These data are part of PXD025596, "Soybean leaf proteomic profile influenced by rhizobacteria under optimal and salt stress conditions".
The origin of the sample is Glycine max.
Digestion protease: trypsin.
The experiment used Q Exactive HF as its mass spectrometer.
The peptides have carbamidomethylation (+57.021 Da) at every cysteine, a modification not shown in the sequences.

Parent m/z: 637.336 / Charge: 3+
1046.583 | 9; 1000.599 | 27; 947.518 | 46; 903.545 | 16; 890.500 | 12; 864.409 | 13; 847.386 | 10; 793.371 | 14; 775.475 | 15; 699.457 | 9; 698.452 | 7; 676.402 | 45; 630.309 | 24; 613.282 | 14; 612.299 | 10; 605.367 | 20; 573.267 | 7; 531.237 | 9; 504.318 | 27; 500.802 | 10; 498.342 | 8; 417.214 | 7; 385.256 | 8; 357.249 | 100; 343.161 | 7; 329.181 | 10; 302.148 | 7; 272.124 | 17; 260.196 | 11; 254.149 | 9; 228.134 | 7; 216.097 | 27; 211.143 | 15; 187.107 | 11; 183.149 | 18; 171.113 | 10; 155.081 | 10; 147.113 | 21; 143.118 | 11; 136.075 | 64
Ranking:
1. TNLSDVYAVGDVATFPLK 99%
Monoisotopic mass: 1908.9833 Da | Explained intensity: 82% | Bond coverage: 15 of 17 | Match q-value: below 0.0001 | Residues the ladder does not order: T1-N2, S4-D5
Peak assignments:
- Imm-Y, 136.08
- internal-AV-CO, 143.12
- y1, 147.11
- internal-AV, 171.11
- internal-PL-CO, 183.15
- internal-PL, 211.14
- b2, 216.10
- internal-NL, 228.13
- y2, 260.20
- internal-VGD, 272.12
- b3, 329.18
- internal-AVGD, 343.16
- y3, 357.25
- internal-ATFP, 417.21
- y4, 504.32
- b5, 531.24
- y5, 605.37
- b6-H2O, 612.30
- b6-NH3, 613.28
- b6, 630.31
- y6, 676.40
- y7, 775.48
- b7, 793.37
- b8-NH3, 847.39
- b8, 864.41
- y8, 890.50
- y9, 947.52
- y10, 1046.58